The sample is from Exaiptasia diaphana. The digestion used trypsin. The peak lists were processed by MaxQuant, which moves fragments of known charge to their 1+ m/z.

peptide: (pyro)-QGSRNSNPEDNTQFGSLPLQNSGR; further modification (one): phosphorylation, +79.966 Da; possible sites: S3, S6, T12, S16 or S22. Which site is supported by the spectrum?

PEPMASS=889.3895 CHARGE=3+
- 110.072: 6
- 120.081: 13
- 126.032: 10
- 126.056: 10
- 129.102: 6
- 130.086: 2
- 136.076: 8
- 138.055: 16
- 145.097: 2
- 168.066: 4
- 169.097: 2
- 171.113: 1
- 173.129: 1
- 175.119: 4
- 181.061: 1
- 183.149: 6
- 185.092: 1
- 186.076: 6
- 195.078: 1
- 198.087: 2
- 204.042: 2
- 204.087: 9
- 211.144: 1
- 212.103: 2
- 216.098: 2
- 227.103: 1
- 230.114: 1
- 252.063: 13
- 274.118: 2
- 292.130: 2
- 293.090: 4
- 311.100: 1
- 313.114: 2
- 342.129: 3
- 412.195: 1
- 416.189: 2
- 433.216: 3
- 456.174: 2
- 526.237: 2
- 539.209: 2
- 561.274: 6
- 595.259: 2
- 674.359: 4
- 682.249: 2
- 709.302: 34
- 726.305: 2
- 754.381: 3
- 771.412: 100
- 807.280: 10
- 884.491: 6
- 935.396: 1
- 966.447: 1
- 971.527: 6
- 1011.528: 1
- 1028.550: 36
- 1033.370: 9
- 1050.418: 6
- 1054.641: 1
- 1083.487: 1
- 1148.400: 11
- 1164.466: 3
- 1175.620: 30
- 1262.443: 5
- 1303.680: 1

S6 carries the modification: (pyro)-QGSRNS(ph)NPEDNTQFGSLPLQNSGR. S6, not S3, is consistent with b4 at 412.195 and b5 at 526.237. Take b7 at 807.280, b9 at 1033.370 and b10 at 1148.400: this evidence fits S6 and not T12. Evidence: y10 at 1028.550, b10 at 1148.400 and y11 at 1175.620. Fits S6. Does not fit S16.

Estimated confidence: 98%
Peak labels: 120.08 F immonium, 175.12 y1, 183.15 int(LP-CO), 198.09 b4-NH3^2, 211.14 int(LP), 212.10 int(NP), 216.10 int(NT), 227.10 int(PE), 230.11 int(TQ), 274.12 int(FGS-H2O), 292.13 int(FGS), 342.13 int(PED), 412.20 b4, 416.19 y4-NH3, 433.22 y4, 456.17 int(NPED), 526.24 b5, 561.27 y5, 595.26 b6-H3PO4, 674.36 y6, 682.25 b12^2, 709.30 b7-H3PO4, 754.38 y7-NH3, 771.41 y7, 807.28 b7, 884.49 y8, 935.40 b9-H3PO4, 971.53 y9, 1011.53 y10-NH3, 1028.55 y10, 1033.37 b9, 1050.42 b10-H3PO4, 1148.40 b10, 1164.47 b11-H3PO4, 1175.62 y11, 1262.44 b11, 1303.68 y12